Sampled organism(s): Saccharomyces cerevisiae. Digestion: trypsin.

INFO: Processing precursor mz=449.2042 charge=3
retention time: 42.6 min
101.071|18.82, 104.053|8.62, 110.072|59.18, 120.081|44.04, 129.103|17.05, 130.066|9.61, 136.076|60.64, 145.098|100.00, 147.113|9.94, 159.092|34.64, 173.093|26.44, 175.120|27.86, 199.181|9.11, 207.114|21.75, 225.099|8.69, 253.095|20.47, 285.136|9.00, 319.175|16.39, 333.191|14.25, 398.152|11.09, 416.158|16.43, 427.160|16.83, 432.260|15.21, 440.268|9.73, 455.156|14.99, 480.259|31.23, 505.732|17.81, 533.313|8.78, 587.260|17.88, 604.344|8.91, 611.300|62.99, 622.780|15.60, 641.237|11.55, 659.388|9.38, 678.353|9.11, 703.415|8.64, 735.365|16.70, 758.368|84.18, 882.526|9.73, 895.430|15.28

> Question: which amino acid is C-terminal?
Residue: arginine (R).

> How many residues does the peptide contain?
11 residues in total.

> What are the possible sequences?
TAYDHFMFSAR
Assignment confidence: firm, 99%

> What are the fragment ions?
175.120 -> y1; 333.191 -> y3; 480.259 -> y4; 611.300 -> y5; 758.368 -> y6; 895.430 -> y7; 505.732 -> y8²⁺; 587.260 -> y9²⁺; 622.780 -> y10²⁺; 173.093 -> b2; 145.098 -> a2; 225.099 -> int DH-CO; 253.095 -> int DH; 285.136 -> int HF; 416.158 -> int YDH; 104.053 -> imm(M); 110.072 -> imm(H); 120.081 -> imm(F); 136.076 -> imm(Y)

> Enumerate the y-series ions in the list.
y1, y3, y4, y5, y6, y7, y8, y9 and y10.